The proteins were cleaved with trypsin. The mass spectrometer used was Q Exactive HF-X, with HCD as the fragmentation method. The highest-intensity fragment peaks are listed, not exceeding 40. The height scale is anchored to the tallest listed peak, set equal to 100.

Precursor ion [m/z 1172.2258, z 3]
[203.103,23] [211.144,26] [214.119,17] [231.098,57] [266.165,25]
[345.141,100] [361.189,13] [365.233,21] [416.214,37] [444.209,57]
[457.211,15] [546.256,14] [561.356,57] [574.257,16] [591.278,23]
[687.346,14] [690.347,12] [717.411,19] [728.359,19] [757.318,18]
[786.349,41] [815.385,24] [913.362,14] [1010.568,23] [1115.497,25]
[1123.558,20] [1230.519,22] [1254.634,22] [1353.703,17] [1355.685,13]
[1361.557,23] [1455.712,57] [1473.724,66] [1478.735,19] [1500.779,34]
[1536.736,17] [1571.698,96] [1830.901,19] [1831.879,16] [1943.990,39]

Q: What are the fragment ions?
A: 266.165 is y2, 365.233 is y3, 561.356 is y5, 728.359 is y6, 815.385 is y7, 1115.497 is y10, 1230.519 is y11, 1361.557 is y12, 1571.698 is y14, 786.349 is y14^2+, 231.098 is b2, 345.141 is b3, 444.209 is b4, 591.278 is b5, 690.347 is b6, 1830.901 is b16, 1943.990 is b17, 717.411 is y7-H3PO4, 1473.724 is y14-H3PO4, 574.257 is b5-NH3, 203.103 is a2, 416.214 is a4, 211.144 is internal PL, 214.119 is internal NV, 361.189 is internal NVF, 457.211 is internal PLMD

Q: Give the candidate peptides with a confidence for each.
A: TENVFVDEPLIHATTYIPLMDNADSS[Phospho]PVVDK[Label:2H(4)]
Assignment confidence: 90%
Competing matches: TENVFVDEPLIHATTYIPLMDNADS[Phospho]SPVVDK[Label:2H(4)], 10%

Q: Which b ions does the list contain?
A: b2, b3, b4, b5, b6, b16 and b17.

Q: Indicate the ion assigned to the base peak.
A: The ion at m/z 345.141 is b3, corresponding to the first 3 residues (TEN), charge 1+.